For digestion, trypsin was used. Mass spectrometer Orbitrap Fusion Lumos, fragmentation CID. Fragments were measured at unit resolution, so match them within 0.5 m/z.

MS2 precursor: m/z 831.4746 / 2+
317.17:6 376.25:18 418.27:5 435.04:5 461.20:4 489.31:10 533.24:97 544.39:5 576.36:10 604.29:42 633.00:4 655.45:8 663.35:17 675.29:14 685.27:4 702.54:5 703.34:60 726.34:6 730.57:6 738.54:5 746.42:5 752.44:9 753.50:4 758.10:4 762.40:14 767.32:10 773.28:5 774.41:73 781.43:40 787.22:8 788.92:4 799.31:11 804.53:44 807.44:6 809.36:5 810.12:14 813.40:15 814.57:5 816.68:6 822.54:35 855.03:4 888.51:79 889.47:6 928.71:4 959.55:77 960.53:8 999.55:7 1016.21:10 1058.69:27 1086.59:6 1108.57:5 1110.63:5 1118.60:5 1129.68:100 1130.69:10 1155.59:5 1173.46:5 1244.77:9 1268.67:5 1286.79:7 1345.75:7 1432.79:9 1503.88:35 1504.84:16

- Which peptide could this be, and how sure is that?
    (+229.16)-STDAVAGPASSLK(+229.16) (0.99)

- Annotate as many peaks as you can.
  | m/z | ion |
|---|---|
| 376.25 | y1 |
| 489.31 | y2 |
| 576.36 | y3 |
| 663.35 | y4 |
| 888.51 | y7 |
| 959.55 | y8 |
| 1058.69 | y9 |
| 1129.68 | y10 |
| 1244.77 | y11 |
| 1345.75 | y12 |
| 317.17 | b1 |
| 418.27 | b2 |
| 533.24 | b3 |
| 604.29 | b4 |
| 703.34 | b5 |
| 774.41 | b6 |
| 999.55 | b9 |
| 1086.59 | b10 |
| 1173.46 | b11 |
| 1286.79 | b12 |
| 685.27 | b5-H2O |
| 813.40 | b7-H2O |
| 1155.59 | b11-H2O |
| 1268.67 | b12-H2O |
| 675.29 | a5 |
| 746.42 | a6 |
| 822.54 | parent-H2O++ |
| 814.57 | b7-H2O iso1 |
| 889.47 | y7 iso1 |
| 960.53 | y8 iso1 |
| 1130.69 | y10 iso1 |

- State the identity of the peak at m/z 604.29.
  Peak at m/z 604.29, assigned b4: the first 4 residues (STDA), charge 1+.